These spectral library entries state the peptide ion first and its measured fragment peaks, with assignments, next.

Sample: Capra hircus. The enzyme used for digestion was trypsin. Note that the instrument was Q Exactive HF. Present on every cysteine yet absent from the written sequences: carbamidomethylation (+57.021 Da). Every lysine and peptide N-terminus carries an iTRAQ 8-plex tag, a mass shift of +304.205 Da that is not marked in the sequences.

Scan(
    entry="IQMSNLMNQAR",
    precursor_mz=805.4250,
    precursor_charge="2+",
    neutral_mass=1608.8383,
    mass=[110.071, 139.087, 141.091, 143.108, 145.101, 147.109, 159.104, 163.111, 175.119, 201.182, 203.184, 219.193, 221.195, 225.123, 227.435, 243.109, 304.223, 305.208, 390.301, 418.293, 471.232, 488.258, 546.352, 557.237, 619.302, 732.381, 846.427, 878.467, 933.461, 991.555, 1064.498, 1174.558, 1175.525, 1192.556, 1202.544, 1305.641, 1391.668, 1463.750, 1467.736, 1469.748],
    rel=[16, 11, 17, 11, 32, 33, 13, 12, 51, 38, 30, 18, 15, 9, 10, 11, 16, 25, 18, 48, 14, 11, 19, 13, 20, 13, 13, 18, 37, 10, 42, 9, 22, 87, 11, 100, 10, 12, 16, 11],
    assignment=["", "", "", "", "", "", "", "", "y1", "", "", "", "", "", "", "internal NQ", "", "", "a1", "b1", "y4-NH3", "y4", "b2", "", "y5", "y6", "y7", "b5", "y8", "b6", "y9", "", "y10-NH3", "y10", "", "", "", "", "", ""]
)
Confidence: 99%

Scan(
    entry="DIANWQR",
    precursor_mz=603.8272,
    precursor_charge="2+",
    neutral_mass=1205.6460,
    mass=[101.071, 110.071, 112.087, 130.065, 145.100, 147.108, 158.093, 159.091, 163.111, 175.119, 199.108, 201.182, 203.183, 205.190, 219.193, 221.195, 226.119, 227.425, 229.119, 268.140, 269.126, 286.151, 303.178, 315.145, 420.235, 455.204, 472.229, 489.255, 533.320, 586.272, 674.339, 718.400, 787.421, 885.421, 894.512, 902.449, 1058.530, 1060.546, 1064.554, 1066.565],
    rel=[11, 12, 12, 26, 7, 11, 15, 52, 9, 71, 8, 23, 23, 13, 9, 7, 7, 8, 8, 8, 9, 21, 10, 8, 100, 10, 12, 11, 28, 13, 28, 44, 81, 9, 8, 89, 14, 31, 29, 13],
    assignment=["immonium Q", "", "immonium R-NH3", "", "", "", "y1-NH3", "immonium W", "", "y1", "", "", "", "", "", "", "", "", "", "", "", "y2-NH3", "y2", "internal WQ", "b1", "", "y3-NH3", "y3", "b2", "y4-NH3", "y5", "b4", "y6", "", "", "", "", "", "", ""]
)
Confidence: 98%